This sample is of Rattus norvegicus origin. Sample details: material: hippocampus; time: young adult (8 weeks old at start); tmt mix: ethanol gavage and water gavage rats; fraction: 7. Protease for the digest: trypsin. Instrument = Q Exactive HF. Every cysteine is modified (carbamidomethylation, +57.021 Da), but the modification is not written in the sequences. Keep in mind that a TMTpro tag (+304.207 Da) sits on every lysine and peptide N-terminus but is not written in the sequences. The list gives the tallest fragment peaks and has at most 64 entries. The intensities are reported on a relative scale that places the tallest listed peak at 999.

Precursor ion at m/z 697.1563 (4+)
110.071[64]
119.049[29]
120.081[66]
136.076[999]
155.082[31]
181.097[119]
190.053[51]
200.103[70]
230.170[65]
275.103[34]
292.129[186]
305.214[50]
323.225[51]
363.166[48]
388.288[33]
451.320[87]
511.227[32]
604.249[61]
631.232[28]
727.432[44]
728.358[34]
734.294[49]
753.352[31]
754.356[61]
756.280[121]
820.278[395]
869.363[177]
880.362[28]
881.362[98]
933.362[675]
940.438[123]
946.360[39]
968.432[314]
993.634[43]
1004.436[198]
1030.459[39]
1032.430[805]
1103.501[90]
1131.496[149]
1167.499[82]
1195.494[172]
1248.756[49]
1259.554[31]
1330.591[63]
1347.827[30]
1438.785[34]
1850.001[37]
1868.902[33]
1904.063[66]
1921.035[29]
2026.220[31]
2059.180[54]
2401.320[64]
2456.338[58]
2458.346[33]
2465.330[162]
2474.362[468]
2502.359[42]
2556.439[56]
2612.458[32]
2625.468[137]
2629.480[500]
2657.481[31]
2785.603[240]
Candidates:
1) KQAGPASVPLRTEDEFK, probability 0.90
Theoretical neutral mass: 2784.5956 Da
Bonds covered: 7 of 16
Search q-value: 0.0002
Protein: Protein disulfide-isomerase A3 (Pdia3, P11598)
Organism: Rattus norvegicus
Assigned peaks:
120.081,immonium F
305.214,whole tag
451.320,y1
727.432,y3
993.634,b4
1248.756,b7
1347.827,b8
1438.785,y9
1850.001,y14
1921.035,y15
2059.180,b14
2785.603,p